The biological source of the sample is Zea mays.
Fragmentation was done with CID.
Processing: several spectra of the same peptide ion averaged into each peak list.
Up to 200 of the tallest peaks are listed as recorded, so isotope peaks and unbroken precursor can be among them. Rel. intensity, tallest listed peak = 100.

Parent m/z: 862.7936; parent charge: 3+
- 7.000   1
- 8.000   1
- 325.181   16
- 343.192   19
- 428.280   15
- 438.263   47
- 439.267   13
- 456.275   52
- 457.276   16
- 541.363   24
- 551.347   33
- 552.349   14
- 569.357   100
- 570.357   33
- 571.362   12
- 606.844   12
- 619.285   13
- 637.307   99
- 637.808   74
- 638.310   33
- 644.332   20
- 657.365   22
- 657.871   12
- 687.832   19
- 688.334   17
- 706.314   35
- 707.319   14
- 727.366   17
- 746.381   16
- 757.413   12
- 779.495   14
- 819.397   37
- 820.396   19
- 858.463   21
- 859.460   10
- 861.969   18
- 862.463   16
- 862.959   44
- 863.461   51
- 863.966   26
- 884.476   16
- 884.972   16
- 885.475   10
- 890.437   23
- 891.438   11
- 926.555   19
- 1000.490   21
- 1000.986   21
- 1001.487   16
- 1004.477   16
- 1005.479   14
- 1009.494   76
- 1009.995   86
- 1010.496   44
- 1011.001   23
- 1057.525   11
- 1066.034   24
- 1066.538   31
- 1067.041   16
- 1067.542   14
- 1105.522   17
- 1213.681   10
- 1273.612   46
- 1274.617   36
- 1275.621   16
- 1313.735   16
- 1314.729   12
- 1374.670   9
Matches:
1. AGITILPLFSQATPATNALSDEDIK | 99%
Elemental formula: C115H188N28O39 | Bonds covered: 13 of 24 | Order taken from the database: A1-T4, P7-L8, S10-A12, P14-A15, D21-K25
Fragment ions: 325.181 = b(4)-H2O; 343.192 = b(4); 428.280 = a(5); 438.263 = b(5)-H2O; 439.267 = b(5)-H2O isotope; 456.275 = b(5); 457.276 = b(5) isotope; 541.363 = a(6); 551.347 = b(6)-H2O; 552.349 = b(6)-H2O isotope; 569.357 = b(6); 570.357 = b(6) isotope; 571.362 = b(6) 2nd isotope; 619.285 = y(5); 637.307 = y(12)++; 637.808 = y(12)++ isotope; 638.310 = y(12)++ 2nd isotope; 644.332 = int(PLFSQA); 687.832 = y(13)++; 688.334 = y(13)++ isotope; 706.314 = y(6); 707.319 = y(6) isotope; 779.495 = b(8); 819.397 = y(7); 820.396 = y(7) isotope; 890.437 = y(8); 891.438 = y(8) isotope; 926.555 = b(9); 1000.490 = y(19)-H2O++; 1000.986 = y(19)-H2O++ isotope; 1001.487 = y(19)-H2O++ 2nd isotope; 1004.477 = y(9); 1005.479 = y(9) isotope; 1009.494 = y(19)++; 1009.995 = y(19)++ isotope; 1010.496 = y(19)++ 2nd isotope; 1011.001 = y(19)++ 3rd isotope; 1057.525 = y(20)-NH3++; 1066.034 = y(20)++; 1066.538 = y(20)++ isotope; 1067.041 = y(20)++ 2nd isotope; 1067.542 = y(20)++ 3rd isotope; 1105.522 = y(10); 1273.612 = y(12); 1274.617 = y(12) isotope; 1275.621 = y(12) 2nd isotope; 1313.735 = b(13); 1314.729 = b(13) isotope; 1374.670 = y(13)